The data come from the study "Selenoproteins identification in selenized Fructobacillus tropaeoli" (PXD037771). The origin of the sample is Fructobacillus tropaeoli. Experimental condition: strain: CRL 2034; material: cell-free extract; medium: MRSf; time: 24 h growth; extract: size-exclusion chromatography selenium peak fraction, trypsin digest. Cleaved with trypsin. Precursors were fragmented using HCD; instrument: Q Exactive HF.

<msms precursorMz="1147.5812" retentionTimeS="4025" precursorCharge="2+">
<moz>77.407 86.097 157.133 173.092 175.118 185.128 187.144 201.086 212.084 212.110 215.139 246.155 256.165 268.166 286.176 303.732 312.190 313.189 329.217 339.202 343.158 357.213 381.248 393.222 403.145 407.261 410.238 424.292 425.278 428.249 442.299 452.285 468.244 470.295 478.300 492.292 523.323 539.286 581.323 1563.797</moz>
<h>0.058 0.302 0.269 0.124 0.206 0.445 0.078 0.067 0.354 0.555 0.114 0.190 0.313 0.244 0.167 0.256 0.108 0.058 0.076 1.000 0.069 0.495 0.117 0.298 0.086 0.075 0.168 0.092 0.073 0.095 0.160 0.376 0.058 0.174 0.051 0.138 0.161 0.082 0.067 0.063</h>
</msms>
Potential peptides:
1) ALATIAESDAITSLSDNEVFAR (0.90)
Modified residues: none
Theoretical neutral mass: 2293.1438 Da
Error: +1.8 ppm
Stretches of unproven order: A1-L2, A6-E18
Peak labels: {"175.118": "y1", "246.155": "y2", "393.222": "y3", "492.292": "y4", "185.128": "b2", "256.165": "b3", "357.213": "b4", "470.295": "b5", "339.202": "b4-H2O", "452.285": "b5-H2O", "523.323": "b6-H2O", "157.133": "a2", "329.217": "a4", "442.299": "a5", "173.092": "int. AT", "187.144": "int. TI-CO", "201.086": "int. AE", "215.139": "int. TI", "268.166": "int. LAT-H2O", "286.176": "int. LAT", "343.158": "int. NEV", "403.145": "int. AESD", "86.097": "imm(L/I)"}